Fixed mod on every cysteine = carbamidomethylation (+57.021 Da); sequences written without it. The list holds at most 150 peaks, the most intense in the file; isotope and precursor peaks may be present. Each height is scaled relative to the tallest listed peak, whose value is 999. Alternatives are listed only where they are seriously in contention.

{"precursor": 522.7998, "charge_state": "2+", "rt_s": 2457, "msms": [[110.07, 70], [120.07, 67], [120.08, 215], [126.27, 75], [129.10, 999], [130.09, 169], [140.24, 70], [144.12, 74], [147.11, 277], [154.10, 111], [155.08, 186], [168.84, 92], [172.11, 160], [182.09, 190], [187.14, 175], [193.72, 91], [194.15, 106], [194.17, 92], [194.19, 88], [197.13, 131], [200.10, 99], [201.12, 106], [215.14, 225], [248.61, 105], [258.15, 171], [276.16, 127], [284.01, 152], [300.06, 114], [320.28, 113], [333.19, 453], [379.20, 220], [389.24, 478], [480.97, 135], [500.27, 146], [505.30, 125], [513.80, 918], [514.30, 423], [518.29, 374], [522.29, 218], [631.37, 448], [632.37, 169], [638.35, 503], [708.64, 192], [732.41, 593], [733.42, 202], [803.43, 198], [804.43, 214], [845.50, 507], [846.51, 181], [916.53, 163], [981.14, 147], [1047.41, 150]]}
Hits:
- QALTIELQ(deam)K (confident, 99%)
Monoisotopic mass: 1043.5863 Da
Matched intensity: 65%
Bond coverage: 8 of 8
Protein match: Coiled-coil domain-containing protein 146 (CCDC146, Q8IYE0)
Residues: 831-839
Protein's organism: Homo sapiens
Observed mass: 1043.585 Da
Marked peaks: y1 at 147.11; y2 at 276.16; y3 at 389.24; y4 at 518.29; y5 at 631.37; y6 at 732.41; y7 at 845.50; y8 at 916.53; b2 at 200.10; y1-H2O at 129.10; y1-NH3 at 130.09; y2-H2O at 258.15; y4-H2O at 500.27; b2-H2O at 182.09; b6-H2O at 638.35; a2 at 172.11; precursor-H2O++ at 513.80; internal LT-CO at 187.14; internal LT-H2O at 197.13; internal LT at 215.14; precursor-H2O++ M+1 at 514.30; y5 M+1 at 632.37; y6 M+1 at 733.42

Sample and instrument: The sample under study is from Homo sapiens. Proteins were proteolysed with trypsin. Fragmentation type: HCD.